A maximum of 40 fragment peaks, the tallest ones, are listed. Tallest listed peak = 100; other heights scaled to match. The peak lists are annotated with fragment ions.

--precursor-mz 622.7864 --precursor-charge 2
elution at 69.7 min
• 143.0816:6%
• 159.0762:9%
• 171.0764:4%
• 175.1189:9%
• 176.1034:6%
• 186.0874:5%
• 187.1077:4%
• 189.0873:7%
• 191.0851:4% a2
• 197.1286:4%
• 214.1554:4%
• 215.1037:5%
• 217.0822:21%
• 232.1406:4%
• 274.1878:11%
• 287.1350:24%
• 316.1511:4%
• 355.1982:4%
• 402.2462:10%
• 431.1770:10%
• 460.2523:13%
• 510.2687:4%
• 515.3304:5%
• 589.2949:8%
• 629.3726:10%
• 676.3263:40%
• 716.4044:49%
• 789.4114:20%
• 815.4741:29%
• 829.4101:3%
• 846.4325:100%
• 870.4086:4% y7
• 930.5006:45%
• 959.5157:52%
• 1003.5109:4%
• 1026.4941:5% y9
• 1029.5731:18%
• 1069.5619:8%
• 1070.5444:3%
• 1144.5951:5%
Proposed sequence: SMGVETMFSQK (low)
Apparently also in the isolation window: TDVDVSNLGIGR, charge 2, m/z 623.33; its peaks: y1 (175.1189), b2 (217.0822), y2 (232.1406), b3 (316.1511), y4 (402.2462), b4 (431.1770), y5 (515.3304), y6 (629.3726), y7 (716.4044), y8 (815.4741), y9 (930.5006), y10 (1029.5731), y11 (1144.5951)

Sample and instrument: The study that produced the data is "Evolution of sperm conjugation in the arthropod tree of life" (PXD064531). Sample conditions: organism: Cuerna striata; material: spermatostyles (pooled from several males); extract: SDS-PAGE gel slice, in-gel tryptic digest; fraction: gel slice 4. Protease for the digest: trypsin. Acquisition instrument: Orbitrap Fusion Lumos.